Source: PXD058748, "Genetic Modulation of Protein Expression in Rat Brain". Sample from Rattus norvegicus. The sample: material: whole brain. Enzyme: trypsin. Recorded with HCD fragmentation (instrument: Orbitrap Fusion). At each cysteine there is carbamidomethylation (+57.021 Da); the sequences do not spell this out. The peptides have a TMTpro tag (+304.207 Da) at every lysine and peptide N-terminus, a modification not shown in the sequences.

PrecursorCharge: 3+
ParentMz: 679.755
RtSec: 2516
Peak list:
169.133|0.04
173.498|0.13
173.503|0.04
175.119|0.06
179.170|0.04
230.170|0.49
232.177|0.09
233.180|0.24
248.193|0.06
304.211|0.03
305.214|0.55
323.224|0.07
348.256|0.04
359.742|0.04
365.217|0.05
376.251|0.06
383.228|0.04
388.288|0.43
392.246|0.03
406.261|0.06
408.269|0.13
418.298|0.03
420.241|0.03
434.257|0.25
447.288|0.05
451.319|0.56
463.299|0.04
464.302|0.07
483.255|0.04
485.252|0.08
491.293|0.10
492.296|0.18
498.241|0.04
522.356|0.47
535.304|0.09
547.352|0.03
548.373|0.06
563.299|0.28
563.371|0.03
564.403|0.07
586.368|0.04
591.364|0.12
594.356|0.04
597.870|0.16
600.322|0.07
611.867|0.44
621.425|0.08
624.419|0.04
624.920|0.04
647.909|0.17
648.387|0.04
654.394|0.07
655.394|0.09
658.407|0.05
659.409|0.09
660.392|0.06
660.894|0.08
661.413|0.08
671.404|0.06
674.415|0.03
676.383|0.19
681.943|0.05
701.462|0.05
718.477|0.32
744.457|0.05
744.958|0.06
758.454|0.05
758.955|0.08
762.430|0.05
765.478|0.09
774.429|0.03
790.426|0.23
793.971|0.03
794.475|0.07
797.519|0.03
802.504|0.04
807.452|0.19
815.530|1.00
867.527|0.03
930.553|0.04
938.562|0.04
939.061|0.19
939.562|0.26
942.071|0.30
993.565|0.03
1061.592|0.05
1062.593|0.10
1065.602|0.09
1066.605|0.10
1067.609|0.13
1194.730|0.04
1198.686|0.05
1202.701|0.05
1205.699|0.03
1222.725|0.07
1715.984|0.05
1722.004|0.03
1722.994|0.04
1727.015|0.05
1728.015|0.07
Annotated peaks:
y5 815.530
y1 451.319
cleaved tag 305.214
y2 522.356
b5^2 611.867
y4 718.477
b2 563.299
b1 434.257
b4 790.426
b3 676.383
y5^2 408.269
a2 535.304
y3 621.425
b6^2 iso1 660.894
b8^2 iso1 758.955
b5 1222.725
a1 406.261
b6^2 660.392
a4 762.430
internal PPVA 365.217
b8^2 758.454
y4^2 359.742
y6^2 iso1 624.920
y9^2 802.504
y6^2 624.419
a3 648.387
a5 1194.730
b9^2 793.971
b5-NH3 1205.699
What it could be:
  EEINKPPVAK (99%)
Modifications: only the fixed ones
Elemental formula: C74[13C]21H160N16[15N]6O25
Cleavages seen: 9 of 9
Measured neutral mass: 2036.243 Da
Residues the ladder does not order: none